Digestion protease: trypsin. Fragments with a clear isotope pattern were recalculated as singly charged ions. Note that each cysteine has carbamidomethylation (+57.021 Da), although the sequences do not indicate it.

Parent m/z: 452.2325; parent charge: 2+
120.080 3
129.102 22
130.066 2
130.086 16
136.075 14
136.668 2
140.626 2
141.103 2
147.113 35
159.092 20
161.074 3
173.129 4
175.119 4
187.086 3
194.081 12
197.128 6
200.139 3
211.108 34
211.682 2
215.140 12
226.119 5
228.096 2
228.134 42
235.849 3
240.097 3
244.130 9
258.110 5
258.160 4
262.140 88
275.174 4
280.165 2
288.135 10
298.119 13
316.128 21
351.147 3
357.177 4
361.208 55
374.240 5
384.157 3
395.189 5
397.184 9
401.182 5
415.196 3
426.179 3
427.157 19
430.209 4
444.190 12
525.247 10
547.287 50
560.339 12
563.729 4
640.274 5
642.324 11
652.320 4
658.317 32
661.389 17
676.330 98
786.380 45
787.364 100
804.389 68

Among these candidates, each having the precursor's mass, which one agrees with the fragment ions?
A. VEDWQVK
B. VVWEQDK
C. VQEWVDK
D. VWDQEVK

C
Ion matches (b and y): 3 for A, 4 for B, 9 for C and 3 for D.

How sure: confident
Assigned peaks:
129.102 → y1-H2O
130.086 → y1-NH3
147.113 → y1
159.092 → immonium W
200.139 → a2
211.108 → b2-NH3
228.134 → b2
240.097 → QE-H2O internal
244.130 → y2-H2O
258.110 → QE internal
262.140 → y2
288.135 → EW-CO internal
298.119 → EW-H2O internal
316.128 → EW internal
357.177 → b3
361.208 → y3
397.184 → EWV-H2O internal
401.182 → WVD internal
415.196 → EWV internal
426.179 → QEW-H2O internal
444.190 → QEW internal
525.247 → b4-H2O
547.287 → y4
642.324 → b5
658.317 → y5-H2O
676.330 → y5
786.380 → y6-H2O
787.364 → y6-NH3
804.389 → y6